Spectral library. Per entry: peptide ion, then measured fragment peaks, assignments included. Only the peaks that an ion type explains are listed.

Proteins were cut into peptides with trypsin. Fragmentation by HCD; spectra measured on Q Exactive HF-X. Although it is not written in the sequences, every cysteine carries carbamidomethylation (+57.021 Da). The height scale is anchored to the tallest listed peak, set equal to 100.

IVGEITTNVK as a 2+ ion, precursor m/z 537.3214
- 102.057, 13 imm(E)
- 129.104, 59 y1-H2O+
- 147.115, 9 y1+
- 185.167, 100 a2+
- 213.163, 27 b2+
- 270.184, 7 b3+
- 286.144, 29 int VGE
- 360.228, 6 y3+
- 461.278, 10 y4+
- 562.327, 20 y5+
- 675.411, 15 y6+
- 804.456, 5 y7+
- 861.478, 90 y8+
- 960.546, 15 y9+
Estimated probability: 99%